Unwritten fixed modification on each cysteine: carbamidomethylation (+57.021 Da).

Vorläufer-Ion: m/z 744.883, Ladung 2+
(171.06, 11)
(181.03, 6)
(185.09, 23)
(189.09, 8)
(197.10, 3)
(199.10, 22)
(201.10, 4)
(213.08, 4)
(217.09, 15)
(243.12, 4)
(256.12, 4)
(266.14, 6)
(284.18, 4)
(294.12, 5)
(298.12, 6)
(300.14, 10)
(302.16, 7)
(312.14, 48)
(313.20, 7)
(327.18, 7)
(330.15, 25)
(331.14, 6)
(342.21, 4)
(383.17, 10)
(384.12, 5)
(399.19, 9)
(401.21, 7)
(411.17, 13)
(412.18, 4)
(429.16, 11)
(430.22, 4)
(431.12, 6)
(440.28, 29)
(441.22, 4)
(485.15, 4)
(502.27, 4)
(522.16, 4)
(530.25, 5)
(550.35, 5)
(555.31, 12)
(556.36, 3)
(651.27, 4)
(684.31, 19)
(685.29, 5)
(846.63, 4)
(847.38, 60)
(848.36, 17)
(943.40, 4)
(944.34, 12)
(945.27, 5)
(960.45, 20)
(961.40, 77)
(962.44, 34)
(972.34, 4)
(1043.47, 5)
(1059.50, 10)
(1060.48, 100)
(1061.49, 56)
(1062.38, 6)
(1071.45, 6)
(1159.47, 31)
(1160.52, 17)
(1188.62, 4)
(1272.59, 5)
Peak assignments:
y1 +R[Label:13C(6)15N(4)] 185.09
y2 +A 256.12
y3 +A 327.18
y4 +L 440.28
y5 +D 555.31
y6 +E 684.31
y7 +Y 847.38
y8 +N 961.40
y9 +V 1060.48
y10 +V 1159.47
y11 +L 1272.59
b2 +ES 217.09
b3 +L 330.15
b4 +V 429.16
y8-H2O 943.40
y8-NH3 944.34
y9-NH3 1043.47
b2-H2O 199.10
b3-H2O 312.14
b4-H2O 411.17
a2 189.09
a3 302.16
a4 401.21
b4 iso1 430.22
y4 iso1 441.22
y5 iso1 556.36
y6 iso1 685.29
y7 iso1 848.36
y8-NH3 iso1 945.27
y8 iso1 962.44
y9 iso1 1061.49
y10 iso1 1160.52
Hits: {"ESLVVNYEDLAAR[Label:13C(6)15N(4)]": "almost certain, 99%"}
PTMs: a heavy SILAC label on R13
Precursor neutral mass: 1487.751 Da

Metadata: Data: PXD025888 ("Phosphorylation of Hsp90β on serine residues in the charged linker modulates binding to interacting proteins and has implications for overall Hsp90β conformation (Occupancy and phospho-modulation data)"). Source organism: Homo sapiens. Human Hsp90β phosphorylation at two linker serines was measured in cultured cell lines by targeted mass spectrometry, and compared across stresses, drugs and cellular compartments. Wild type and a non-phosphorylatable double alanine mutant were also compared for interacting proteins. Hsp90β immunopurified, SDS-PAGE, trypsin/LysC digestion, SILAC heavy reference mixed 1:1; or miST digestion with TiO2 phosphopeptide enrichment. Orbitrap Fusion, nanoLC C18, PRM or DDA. The instrument used was Orbitrap Fusion. Expect fragment mass errors of up to 0.5 m/z.